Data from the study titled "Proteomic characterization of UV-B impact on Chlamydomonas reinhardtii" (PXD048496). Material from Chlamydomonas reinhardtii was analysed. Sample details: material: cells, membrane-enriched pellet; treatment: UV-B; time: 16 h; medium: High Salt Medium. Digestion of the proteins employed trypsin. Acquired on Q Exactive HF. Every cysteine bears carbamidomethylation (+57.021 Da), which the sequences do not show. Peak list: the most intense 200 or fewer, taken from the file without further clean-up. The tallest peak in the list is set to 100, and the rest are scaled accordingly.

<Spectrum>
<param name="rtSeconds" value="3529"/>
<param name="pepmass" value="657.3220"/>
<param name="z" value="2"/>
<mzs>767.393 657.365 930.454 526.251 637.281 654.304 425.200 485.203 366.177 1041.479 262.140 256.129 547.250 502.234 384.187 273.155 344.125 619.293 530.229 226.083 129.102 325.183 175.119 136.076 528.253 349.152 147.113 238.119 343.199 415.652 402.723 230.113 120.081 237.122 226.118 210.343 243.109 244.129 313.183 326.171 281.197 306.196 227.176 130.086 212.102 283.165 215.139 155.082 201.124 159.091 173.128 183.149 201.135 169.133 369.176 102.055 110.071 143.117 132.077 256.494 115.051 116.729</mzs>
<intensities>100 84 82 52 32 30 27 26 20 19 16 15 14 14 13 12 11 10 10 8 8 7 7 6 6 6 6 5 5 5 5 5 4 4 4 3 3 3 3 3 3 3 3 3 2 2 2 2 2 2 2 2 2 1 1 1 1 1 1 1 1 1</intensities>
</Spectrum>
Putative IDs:
- (fo)-LNQYLQTYDK, probable
Theoretical neutral mass: 1312.6299 Da; Precursor error: -0.4 ppm; Intensity explained: 65%; Bonds covered: 8 of 9; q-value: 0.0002; Protein match: 60S acidic ribosomal protein P0 (CHLRE_12g520500v5, A8J5Z0)
Annotated peaks: 147.113 (y1), 262.140 (y2), 425.200 (y3), 526.251 (y4), 654.304 (y5), 767.393 (y6), 930.454 (y7), 256.129 (b2), 384.187 (b3), 547.250 (b4), 129.102 (y1-H2O), 130.086 (y1-NH3), 244.129 (y2-H2O), 637.281 (y5-NH3), 1041.479 (y8-NH3), 238.119 (b2-H2O), 366.177 (b3-H2O), 530.229 (b4-NH3), 212.102 (internal QT-H2O), 230.113 (internal QT), 243.109 (internal NQ), 343.199 (internal LQT), 136.076 (Imm-Y)